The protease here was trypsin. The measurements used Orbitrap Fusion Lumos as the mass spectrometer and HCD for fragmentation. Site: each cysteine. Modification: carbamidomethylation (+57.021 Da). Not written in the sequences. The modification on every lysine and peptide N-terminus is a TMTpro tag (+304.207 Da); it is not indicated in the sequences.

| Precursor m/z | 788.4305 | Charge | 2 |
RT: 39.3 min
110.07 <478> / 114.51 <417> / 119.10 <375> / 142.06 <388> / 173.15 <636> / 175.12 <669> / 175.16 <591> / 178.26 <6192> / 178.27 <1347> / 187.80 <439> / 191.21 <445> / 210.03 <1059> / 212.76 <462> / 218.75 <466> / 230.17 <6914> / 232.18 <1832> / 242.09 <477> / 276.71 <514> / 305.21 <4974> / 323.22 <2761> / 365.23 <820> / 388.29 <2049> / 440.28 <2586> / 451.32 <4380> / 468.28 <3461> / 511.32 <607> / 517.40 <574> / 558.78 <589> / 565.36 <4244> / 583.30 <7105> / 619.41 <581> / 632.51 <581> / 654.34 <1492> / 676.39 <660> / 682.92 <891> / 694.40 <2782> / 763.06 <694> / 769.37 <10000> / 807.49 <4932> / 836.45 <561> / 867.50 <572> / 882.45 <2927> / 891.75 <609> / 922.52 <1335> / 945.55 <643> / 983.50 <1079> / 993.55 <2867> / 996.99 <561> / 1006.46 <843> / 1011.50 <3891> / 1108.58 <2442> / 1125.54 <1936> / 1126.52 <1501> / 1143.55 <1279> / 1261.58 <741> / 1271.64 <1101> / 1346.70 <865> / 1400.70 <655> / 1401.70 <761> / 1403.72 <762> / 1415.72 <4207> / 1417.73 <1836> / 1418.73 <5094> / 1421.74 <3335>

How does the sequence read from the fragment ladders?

The precursor ion (m/z 788.4305, charge 2+) has a neutral mass of 1574.846 Da.

y ions, from the C-terminus, starting at water plus a proton (19.018):
y1 451.32: +432.30 = K(+304.21)
y2 565.36: +114.04 = N
y3 694.40: +129.04 = E
y4 807.49: +113.09 = L/I
y5 922.52: +115.03 = D
y6 993.55: +71.03 = A
y7 1108.58: +115.03 = D
From: last y ion; to: whole peptide (MH+); difference: 467.27 = Y with the terminal +304.21

The b ions, taken from the N-terminus, build up from a proton (1.007):
b1 468.28: +467.27 = Y with the terminal +304.21
b2 583.30: +115.02 = D
b3 654.34: +71.04 = A
b4 769.37: +115.03 = D
b5 882.45: +113.08 = L/I
b6 1011.50: +129.05 = E
b7 1125.54: +114.04 = N
Step from the final b ion to the whole peptide (MH+ - H2O): 432.30 = K(+304.21)

For the matched peptide, YDADLENK, the calculated mass is 1574.844 Da. The steps do not tell L from I, so the letters chosen there are not shown by the ladders.

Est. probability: 99%
Fragment ions:
cleaved tag	305.21
a1	440.28
y1	451.32
b1	468.28
y2	565.36
b2	583.30
b3	654.34
y3-H2O	676.39
y3	694.40
b4	769.37
y4	807.49
b5	882.45
y5	922.52
a6	983.50
y6	993.55
b6	1011.50
y7	1108.58
b7	1125.54